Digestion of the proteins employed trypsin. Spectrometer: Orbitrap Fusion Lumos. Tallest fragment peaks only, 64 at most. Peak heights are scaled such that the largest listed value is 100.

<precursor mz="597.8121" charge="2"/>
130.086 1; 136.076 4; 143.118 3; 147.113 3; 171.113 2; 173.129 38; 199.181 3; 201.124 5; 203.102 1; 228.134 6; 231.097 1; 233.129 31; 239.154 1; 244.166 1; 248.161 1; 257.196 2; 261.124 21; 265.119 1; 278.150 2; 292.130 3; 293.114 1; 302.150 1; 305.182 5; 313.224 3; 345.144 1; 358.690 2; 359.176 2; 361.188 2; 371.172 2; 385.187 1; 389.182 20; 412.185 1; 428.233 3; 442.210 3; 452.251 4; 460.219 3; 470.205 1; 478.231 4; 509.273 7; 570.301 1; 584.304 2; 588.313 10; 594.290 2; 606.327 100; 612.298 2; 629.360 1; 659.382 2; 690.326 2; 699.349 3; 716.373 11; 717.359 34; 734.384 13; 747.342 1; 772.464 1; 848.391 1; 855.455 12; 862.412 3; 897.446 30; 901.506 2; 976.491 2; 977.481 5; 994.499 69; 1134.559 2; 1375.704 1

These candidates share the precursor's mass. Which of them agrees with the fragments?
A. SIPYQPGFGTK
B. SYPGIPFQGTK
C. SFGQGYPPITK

Select A (SIPYQPGFGTK).

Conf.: firm, 99%
Fragment ions: 130.086 y(1)-NH3; 136.076 Imm-Y; 147.113 y(1); 173.129 a(2); 201.124 b(2); 233.129 internal PY-CO; 248.161 y(2); 261.124 internal PY; 292.130 internal YQ; 302.150 internal PGF; 305.182 y(3); 358.690 y(7)-H2O++; 389.182 internal PYQ; 452.251 y(4); 460.219 internal PGFGT; 509.273 y(5); 588.313 y(6)-H2O; 606.327 y(6); 690.326 internal PYQPGF; 716.373 y(7)-H2O; 717.359 y(7)-NH3; 734.384 y(7); 897.446 y(8); 976.491 y(9)-H2O; 977.481 y(9)-NH3; 994.499 y(9)